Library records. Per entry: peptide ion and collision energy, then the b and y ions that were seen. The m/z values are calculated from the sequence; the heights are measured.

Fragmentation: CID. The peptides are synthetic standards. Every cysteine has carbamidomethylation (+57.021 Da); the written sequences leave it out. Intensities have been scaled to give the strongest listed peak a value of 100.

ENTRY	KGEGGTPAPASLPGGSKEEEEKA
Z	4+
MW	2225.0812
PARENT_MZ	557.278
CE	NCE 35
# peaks
- 174.0999 (1) "y3(2+)"
- 186.1237 (1) "b2"
- 186.5975 (1) "b4(2+)"
- 215.1082 (1) "b5(2+)"
- 218.1499 (1) "y2"
- 265.6321 (1) "b6(2+)"
- 288.1433 (1) "y7(3+)"
- 303.1425 (1) "y5(2+)"
- 317.1539 (1) "y8(3+)"
- 336.1611 (5) "y9(3+)"
- 347.1925 (1) "y3"
- 349.6770 (9) "b8(2+)"
- 355.1682 (1) "y10(3+)"
- 372.1878 (1) "b4"
- 387.5192 (11) "y11(3+)"
- 425.2139 (3) "y12(3+)"
- 429.2092 (1) "b5"
- 431.7113 (1) "y7(2+)"
- 433.7220 (3) "b10(2+)"
- 454.2245 (1) "y13(3+)"
- 475.2273 (1) "y8(2+)"
- 476.2351 (1) "y4"
- 477.2380 (3) "b11(2+)"
- 498.2633 (1) "b17(3+)"
- 530.2569 (13) "b6"
- 532.2487 (2) "y10(2+)"
- 533.7800 (7) "b12(2+)"
- 533.9335 (7) "y16(3+)"
- 541.2775 (1) "b18(3+)"
- 580.7751 (37) "y11(2+)"
- 584.2917 (1) "b19(3+)"
- 599.9670 (1) "y18(3+)"
- 605.2777 (1) "y5"
- 610.8171 (1) "b14(2+)"
- 627.3059 (1) "b20(3+)"
- 627.3097 (1) "b7"
- 637.3171 (5) "y12(2+)"
- 639.3279 (1) "b15(2+)"
- 670.3201 (1) "b21(3+)"
- 680.8332 (24) "y13(2+)"
- 680.9955 (24) "y21(3+)"
- 698.3468 (61) "b8"
- 700.0027 (7) "y22(3+)"
- 716.3517 (11) "y14(2+)"
- 734.3203 (1) "y6"
- 746.8914 (1) "b17(2+)"
- 764.8781 (100) "y15(2+)"
- 795.3995 (1) "b9"
- 800.3967 (3) "y16(2+)"
- 811.4127 (1) "b18(2+)"
- 848.9230 (2) "y17(2+)"
- 862.4153 (1) "y7"
- 866.4366 (1) "b10"
- 899.4469 (1) "y18(2+)"
- 940.4553 (1) "b20(2+)"
- 949.4473 (1) "y8"
- 953.4687 (1) "b11"
- 956.4683 (1) "y20(2+)"
- 1006.4688 (1) "y9"
- 1020.9896 (1) "y21(2+)"
- 1049.5004 (1) "y22(2+)"
- 1063.4902 (1) "y10"
- 1066.5527 (1) "b12"
- 1160.5430 (1) "y11"
- 1273.6271 (1) "y12"
- 1360.6591 (1) "y13"
//

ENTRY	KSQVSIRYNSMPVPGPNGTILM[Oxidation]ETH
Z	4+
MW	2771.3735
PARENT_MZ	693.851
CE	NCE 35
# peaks
- 216.1343 (1) "b2"
- 222.1343 (1) "b4(2+)"
- 257.1244 (1) "y2"
- 267.1049 (1) "y4(2+)"
- 267.1643 (1) "b7(3+)"
- 321.5188 (1) "b8(3+)"
- 322.1923 (1) "b6(2+)"
- 323.6469 (2) "y5(2+)"
- 344.1928 (1) "b3"
- 380.1889 (1) "y6(2+)"
- 386.1670 (1) "y3"
- 400.2429 (1) "b7(2+)"
- 430.7128 (2) "y7(2+)"
- 432.2239 (1) "b11(3+)"
- 443.2613 (1) "b4"
- 459.2235 (1) "y8(2+)"
- 497.5977 (1) "b13(3+)"
- 516.2449 (1) "y9(2+)"
- 529.9485 (1) "b14(3+)"
- 530.2933 (1) "b5"
- 533.2025 (4) "y4"
- 548.9557 (2) "b15(3+)"
- 564.7713 (5) "y10(2+)"
- 581.3066 (4) "b16(3+)"
- 582.3120 (2) "b10(2+)"
- 593.2820 (2) "y11(2+)"
- 619.3210 (2) "b17(3+)"
- 638.3281 (5) "b18(3+)"
- 641.8085 (34) "y12(2+)"
- 646.2865 (23) "y5"
- 672.0107 (8) "b19(3+)"
- 696.3586 (1) "b12(2+)"
- 709.7054 (5) "b20(3+)"
- 710.6750 (4) "y19(3+)"
- 739.8690 (1) "y14(2+)"
- 745.8928 (100) "b13(2+)"
- 759.3705 (6) "y6"
- 777.3804 (1) "y21(3+)"
- 794.4193 (1) "b14(2+)"
- 796.4119 (3) "b22(3+)"
- 799.4785 (1) "b7"
- 805.3893 (1) "y15(2+)"
- 810.4033 (2) "y22(3+)"
- 822.9299 (15) "b15(2+)"
- 839.4260 (3) "b23(3+)"
- 853.0894 (1) "y23(3+)"
- 860.4182 (2) "y7"
- 871.4564 (2) "b16(2+)"
- 873.1086 (2) "b24(3+)"
- 905.9268 (2) "y17(2+)"
- 917.4397 (2) "y8"
- 928.4778 (4) "b17(2+)"
- 962.5418 (7) "b8"
- 987.4584 (1) "y18(2+)"
- 1007.5124 (4) "b19(2+)"
- 1031.4827 (1) "y9"
- 1064.0544 (3) "b20(2+)"
- 1065.5090 (2) "y19(2+)"
- 1076.5847 (1) "b9"
- 1120.5964 (1) "b21(2+)"
- 1122.0510 (1) "y20(2+)"
- 1128.5354 (3) "y10"
- 1163.6167 (1) "b10"
- 1165.5670 (1) "y21(2+)"
- 1185.5569 (1) "y11"
- 1258.6354 (3) "b23(2+)"
- 1282.6096 (1) "y12"
- 1294.6572 (1) "b11"
- 1478.7308 (1) "y14"
- 1490.7784 (1) "b13"
- 1609.7712 (1) "y15"
- 1741.9054 (1) "b16"
//

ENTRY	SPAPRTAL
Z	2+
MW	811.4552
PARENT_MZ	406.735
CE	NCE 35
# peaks
- 132.1019 (4) "y1"
- 185.0921 (32) "b2"
- 203.1390 (1) "y2"
- 256.1292 (45) "b3"
- 279.1739 (5) "y5(2+)"
- 304.1867 (1) "y3"
- 305.6690 (2) "b6(2+)"
- 314.6925 (47) "y6(2+)"
- 341.1876 (17) "b7(2+)"
- 353.1819 (1) "b4"
- 363.2189 (53) "y7(2+)"
- 460.2878 (3) "y4"
- 509.2831 (1) "b5"
- 557.3406 (100) "y5"
- 610.3307 (2) "b6"
- 628.3777 (60) "y6"
- 681.3679 (11) "b7"
- 725.4304 (1) "y7"
//

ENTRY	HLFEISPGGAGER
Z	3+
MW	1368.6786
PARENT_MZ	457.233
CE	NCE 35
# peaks
- 175.1190 (1) "y1"
- 216.6137 (1) "y4(2+)"
- 245.1244 (1) "y5(2+)"
- 251.1503 (1) "b2"
- 264.1343 (1) "b4(2+)"
- 304.1616 (1) "y2"
- 320.6763 (1) "b5(2+)"
- 322.1616 (100) "y7(2+)"
- 361.1830 (3) "y3"
- 364.1923 (18) "b6(2+)"
- 365.6776 (9) "y8(2+)"
- 398.2187 (1) "b3"
- 412.7187 (1) "b7(2+)"
- 422.2196 (1) "y9(2+)"
- 432.2201 (1) "y4"
- 441.2294 (3) "b8(2+)"
- 469.7402 (1) "b9(2+)"
- 489.2416 (3) "y5"
- 505.2587 (4) "b10(2+)"
- 527.2612 (2) "b4"
- 546.2631 (4) "y6"
- 598.2908 (1) "b12(2+)"
- 640.3453 (8) "b5"
- 643.3158 (11) "y7"
- 727.3774 (33) "b6"
- 730.3478 (1) "y8"
- 824.4301 (1) "b7"
- 881.4516 (1) "b8"
- 938.4730 (1) "b9"
//

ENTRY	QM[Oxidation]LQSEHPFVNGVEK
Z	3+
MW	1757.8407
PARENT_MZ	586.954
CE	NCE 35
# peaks
- 188.1155 (1) "y3(2+)"
- 276.1013 (2) "b2"
- 276.1554 (2) "y2"
- 323.1819 (1) "y6(2+)"
- 375.2238 (1) "y3"
- 389.1853 (4) "b3"
- 396.7162 (1) "y7(2+)"
- 432.2453 (1) "y4"
- 435.6924 (1) "b7(2+)"
- 445.2425 (22) "y8(2+)"
- 484.2187 (2) "b8(2+)"
- 513.7720 (16) "y9(2+)"
- 517.2439 (1) "b4"
- 546.2882 (2) "y5"
- 557.7529 (1) "b9(2+)"
- 578.2933 (19) "y10(2+)"
- 604.2759 (1) "b5"
- 607.2872 (1) "b10(2+)"
- 621.8093 (100) "y11(2+)"
- 645.3566 (4) "y6"
- 664.3086 (1) "b11(2+)"
- 685.8386 (29) "y12(2+)"
- 692.8193 (1) "b12(2+)"
- 742.3536 (39) "b13(2+)"
- 742.3806 (39) "y13(2+)"
- 792.4250 (3) "y7"
- 806.8749 (2) "b14(2+)"
- 815.8983 (1) "y14(2+)"
- 870.3774 (2) "b7"
- 889.4778 (20) "y8"
- 967.4302 (1) "b8"
- 1026.5367 (1) "y9"
- 1114.4987 (1) "b9"
- 1155.5793 (1) "y10"
- 1213.5670 (1) "b10"
- 1242.6113 (1) "y11"
//

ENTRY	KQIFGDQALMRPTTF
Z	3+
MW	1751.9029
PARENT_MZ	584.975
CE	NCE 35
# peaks
- 166.0863 (2) "y1"
- 185.6261 (1) "b3(2+)"
- 257.1608 (1) "b2"
- 259.1603 (1) "b4(2+)"
- 267.1339 (3) "y2"
- 311.1714 (1) "y5(2+)"
- 345.1845 (1) "b6(2+)"
- 368.1816 (1) "y3"
- 370.2449 (2) "b3"
- 376.6916 (4) "y6(2+)"
- 409.2138 (3) "b7(2+)"
- 433.2336 (7) "y7(2+)"
- 444.7323 (15) "b8(2+)"
- 465.2344 (37) "y4"
- 468.7522 (3) "y8(2+)"
- 501.2744 (29) "b9(2+)"
- 517.3133 (2) "b4"
- 532.7815 (1) "y9(2+)"
- 566.7946 (12) "b10(2+)"
- 574.3348 (1) "b5"
- 590.2950 (1) "y10(2+)"
- 618.8057 (1) "y11(2+)"
- 621.3355 (16) "y5"
- 644.8452 (71) "b11(2+)"
- 689.3617 (1) "b6"
- 692.3399 (2) "y12(2+)"
- 693.3715 (1) "b12(2+)"
- 743.8954 (19) "b13(2+)"
- 752.3760 (46) "y6"
- 794.4193 (100) "b14(2+)"
- 812.9113 (1) "y14(2+)"
- 817.4203 (4) "b7"
- 865.4600 (10) "y7"
- 888.4574 (12) "b8"
- 936.4971 (2) "y8"
- 1001.5414 (3) "b9"
- 1132.5819 (1) "b10"
//

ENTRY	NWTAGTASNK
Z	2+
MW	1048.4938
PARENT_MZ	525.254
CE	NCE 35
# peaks
- 261.1557 (1) "y2"
- 289.1506 (1) "y6(2+)"
- 301.1295 (41) "b2"
- 348.1878 (4) "y3"
- 375.1931 (1) "y8(2+)"
- 402.1772 (10) "b3"
- 419.2249 (4) "y4"
- 468.2327 (9) "y9(2+)"
- 473.2143 (7) "b4"
- 520.2725 (1) "y5"
- 530.2358 (1) "b5"
- 577.2940 (22) "y6"
- 631.2834 (2) "b6"
- 648.3311 (32) "y7"
- 702.3206 (2) "b7"
- 749.3788 (100) "y8"
- 789.3526 (1) "b8"
- 903.3955 (1) "b9"
- 935.4581 (1) "y9"
//